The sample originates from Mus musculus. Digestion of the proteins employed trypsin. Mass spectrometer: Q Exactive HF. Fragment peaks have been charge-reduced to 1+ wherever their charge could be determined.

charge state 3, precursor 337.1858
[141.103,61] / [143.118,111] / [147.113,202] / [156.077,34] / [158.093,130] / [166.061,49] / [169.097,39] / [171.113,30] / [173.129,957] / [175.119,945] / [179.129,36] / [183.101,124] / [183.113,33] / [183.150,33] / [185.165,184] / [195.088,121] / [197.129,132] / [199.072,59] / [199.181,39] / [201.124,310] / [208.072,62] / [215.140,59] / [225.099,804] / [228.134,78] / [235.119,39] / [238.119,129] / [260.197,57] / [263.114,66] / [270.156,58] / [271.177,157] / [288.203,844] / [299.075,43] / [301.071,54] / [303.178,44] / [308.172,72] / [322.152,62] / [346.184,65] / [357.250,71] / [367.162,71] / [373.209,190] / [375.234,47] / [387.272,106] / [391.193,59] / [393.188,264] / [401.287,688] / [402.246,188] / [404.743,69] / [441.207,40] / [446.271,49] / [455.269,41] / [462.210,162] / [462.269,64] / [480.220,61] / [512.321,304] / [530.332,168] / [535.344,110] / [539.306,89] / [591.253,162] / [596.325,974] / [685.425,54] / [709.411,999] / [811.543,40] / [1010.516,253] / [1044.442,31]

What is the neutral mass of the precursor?
Applying (m/z − 1.00728) × 3 yields 1008.536 Da.

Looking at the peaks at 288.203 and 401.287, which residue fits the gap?
Measured gap 113.084 versus residue mass 113.084: a match to leucine or isoleucine (L/I).

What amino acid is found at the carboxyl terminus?
Arginine, i.e. R.

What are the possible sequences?
SHPASELLR
Probability correct: 0.99

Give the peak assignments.
141.10 (int(PA-CO)), 158.09 (y1-NH3), 169.10 (int(PA)), 175.12 (y1), 225.10 (b2), 235.12 (int(HP)), 271.18 (y2-NH3), 288.20 (y2), 322.15 (b3), 393.19 (b4), 401.29 (y3), 462.21 (b5-H2O), 480.22 (b5), 512.32 (y4-H2O), 530.33 (y4), 591.25 (b6-H2O)